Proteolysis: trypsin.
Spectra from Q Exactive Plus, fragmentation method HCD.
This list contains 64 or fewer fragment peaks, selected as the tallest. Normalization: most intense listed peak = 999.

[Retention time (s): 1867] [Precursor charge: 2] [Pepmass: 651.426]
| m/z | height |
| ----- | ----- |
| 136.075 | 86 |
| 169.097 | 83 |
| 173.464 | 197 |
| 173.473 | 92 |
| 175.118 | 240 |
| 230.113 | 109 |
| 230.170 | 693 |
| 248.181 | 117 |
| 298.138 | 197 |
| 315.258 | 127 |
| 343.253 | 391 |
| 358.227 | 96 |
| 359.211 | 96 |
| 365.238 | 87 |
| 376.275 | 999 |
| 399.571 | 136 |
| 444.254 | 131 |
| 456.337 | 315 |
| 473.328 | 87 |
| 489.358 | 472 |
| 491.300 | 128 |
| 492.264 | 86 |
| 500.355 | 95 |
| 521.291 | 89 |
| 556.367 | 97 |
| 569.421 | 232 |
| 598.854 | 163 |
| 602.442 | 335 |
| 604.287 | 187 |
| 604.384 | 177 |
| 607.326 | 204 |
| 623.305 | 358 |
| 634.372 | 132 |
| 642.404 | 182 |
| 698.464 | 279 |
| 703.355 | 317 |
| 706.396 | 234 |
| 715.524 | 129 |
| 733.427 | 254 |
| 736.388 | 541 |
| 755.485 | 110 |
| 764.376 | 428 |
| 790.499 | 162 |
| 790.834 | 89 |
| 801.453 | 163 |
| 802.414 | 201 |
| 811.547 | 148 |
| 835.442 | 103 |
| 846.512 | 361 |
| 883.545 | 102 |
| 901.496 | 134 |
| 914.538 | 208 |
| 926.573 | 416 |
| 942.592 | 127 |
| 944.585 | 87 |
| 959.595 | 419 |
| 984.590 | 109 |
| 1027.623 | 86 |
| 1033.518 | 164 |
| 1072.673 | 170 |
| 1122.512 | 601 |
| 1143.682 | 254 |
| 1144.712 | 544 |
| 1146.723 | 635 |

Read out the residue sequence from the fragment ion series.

The precursor sits at m/z 651.426 with charge 2+, so the neutral mass is 1300.837 Da.

y ions read from the C-terminal end; the starting point is water plus a proton (19.018):
y1 376.275: +357.257 = K(+229.16)
y2 491.300: +115.025 = D
y3 604.384: +113.084 = L/I
y4 733.427: +129.043 = E
y5 846.512: +113.085 = L/I
y6 959.595: +113.083 = L/I
Gap from the last y ion to MH+: 342.25 = L/I with the terminal +229.16

b fragments, read from the N-terminus, starting with one proton (1.007):
b1 343.253: +342.246 = L/I with the terminal +229.16
b2 456.337: +113.084 = L/I
b3 569.421: +113.084 = L/I
b4 698.464: +129.043 = E
b5 811.547: +113.083 = L/I
b6 926.573: +115.026 = D
The gap from the last b ion to the whole peptide (MH+, less water) is 357.26, which corresponds to K(+229.16)

(tmt)-LLLELDK(tmt) matches; calculated mass 1300.837 Da. Caveat: nothing in these steps tells L from I.

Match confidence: 99%
Annotated peaks: 230.170 = intact tag; 315.258 = a1; 343.253 = b1; 376.275 = y1; 456.337 = b2; 491.300 = y2; 569.421 = b3; 604.384 = y3; 698.464 = b4; 733.427 = y4; 811.547 = b5; 846.512 = y5; 926.573 = b6; 959.595 = y6